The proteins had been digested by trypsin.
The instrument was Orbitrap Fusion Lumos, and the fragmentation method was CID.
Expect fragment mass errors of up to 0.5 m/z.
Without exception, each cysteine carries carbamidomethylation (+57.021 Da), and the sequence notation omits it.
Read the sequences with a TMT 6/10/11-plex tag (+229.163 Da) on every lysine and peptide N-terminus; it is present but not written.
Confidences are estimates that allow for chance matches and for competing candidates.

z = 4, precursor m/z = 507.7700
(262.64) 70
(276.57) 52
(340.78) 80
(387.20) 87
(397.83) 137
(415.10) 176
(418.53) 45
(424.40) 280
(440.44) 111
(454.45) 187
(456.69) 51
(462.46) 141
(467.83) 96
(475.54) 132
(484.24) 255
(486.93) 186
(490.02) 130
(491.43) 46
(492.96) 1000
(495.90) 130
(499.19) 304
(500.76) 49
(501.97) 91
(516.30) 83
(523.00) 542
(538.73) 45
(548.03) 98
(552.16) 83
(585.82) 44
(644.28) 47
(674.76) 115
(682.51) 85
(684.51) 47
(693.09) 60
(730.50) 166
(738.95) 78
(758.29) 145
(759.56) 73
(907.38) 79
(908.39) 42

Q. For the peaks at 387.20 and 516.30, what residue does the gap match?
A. The gap amounts to 129.10; the matching residue is glutamate (E) at residue mass 129.04.

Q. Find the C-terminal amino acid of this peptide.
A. Arginine [R].

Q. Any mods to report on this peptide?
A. Modifications to report: none.

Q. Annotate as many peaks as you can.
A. 492.96 (y8++ or y12+++), 523.00 (b7++), 424.40 (b9+++), 454.45 (b6++), 415.10 (b2+), 758.29 (y6+), 462.46 (b10+++), 397.83 (b5++), 674.76 (y11++), 548.03 (b12+++), 387.20 (y3+), 552.16 (b3+), 516.30 (y4+), 340.78 (b4++), 907.38 (b6+), 738.95 (y12++), 276.57 (b3++), 644.28 (y5+), 908.39 (b6+ isotope)

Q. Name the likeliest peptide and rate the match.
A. NAHQNIHPENQELVR
Match confidence: secure

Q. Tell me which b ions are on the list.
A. b2, b3, b4, b5, b6, b7, b9, b10 and b12.

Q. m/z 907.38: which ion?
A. At m/z 907.38 the ion is b6+, which denotes the first 6 residues (NAHQNI), charge 1+.

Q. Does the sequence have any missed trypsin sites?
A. None were missed.

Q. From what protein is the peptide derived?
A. E3 ubiquitin-protein ligase RNF170 (RNF170, A0A8D1KET9), residues 47 to 61 (shared; other genes: 2).